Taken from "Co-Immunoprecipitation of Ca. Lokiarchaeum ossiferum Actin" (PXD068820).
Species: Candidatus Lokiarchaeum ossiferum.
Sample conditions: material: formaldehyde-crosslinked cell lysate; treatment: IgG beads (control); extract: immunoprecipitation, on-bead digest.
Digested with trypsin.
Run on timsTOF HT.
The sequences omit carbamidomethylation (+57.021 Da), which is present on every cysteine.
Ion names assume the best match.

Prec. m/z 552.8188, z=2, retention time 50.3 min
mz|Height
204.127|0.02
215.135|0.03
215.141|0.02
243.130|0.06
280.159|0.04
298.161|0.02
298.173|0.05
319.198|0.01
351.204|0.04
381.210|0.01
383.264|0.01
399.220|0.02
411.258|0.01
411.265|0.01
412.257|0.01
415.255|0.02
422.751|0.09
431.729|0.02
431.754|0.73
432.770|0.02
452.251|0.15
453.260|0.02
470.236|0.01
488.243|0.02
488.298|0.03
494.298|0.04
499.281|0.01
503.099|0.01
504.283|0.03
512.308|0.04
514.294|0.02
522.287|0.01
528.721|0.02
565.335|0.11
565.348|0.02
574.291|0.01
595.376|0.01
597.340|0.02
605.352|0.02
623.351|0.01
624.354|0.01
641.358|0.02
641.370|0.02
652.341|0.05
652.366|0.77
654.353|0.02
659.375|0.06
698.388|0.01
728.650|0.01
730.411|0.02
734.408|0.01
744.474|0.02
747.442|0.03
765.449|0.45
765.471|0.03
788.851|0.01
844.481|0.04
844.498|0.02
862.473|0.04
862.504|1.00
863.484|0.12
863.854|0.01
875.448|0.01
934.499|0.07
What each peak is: y3 +FGK (351.204), y4 +T (452.251), y5 +I (565.335), y6 +S (652.366), y7 +L (765.449), y8 +P (862.504), y8(2+) (431.754), y9(2+) +I (488.298), y7-H2O (747.442), y8-H2O (844.498), y8-H2O(2+) (422.751), b5-H2O (522.287), a2 (215.141), internal IPLS (411.258), internal LSIT (415.255), internal PLSIT (512.308), internal PLSITF (659.375)
ID: EIPLSITFGK
Conf.: confident
Also possible: none close
Elemental formula: C52H85N11O15 | Theoretical neutral mass: 1103.6227 Da | Precursor error: +0.3 ppm | Matched intensity: 76% | Source protein: Exosome complex component Rrp42 (NEF87_002549, A0ABY6HUP0) | Location: 190-199 | Organism: Candidatus Lokiarchaeum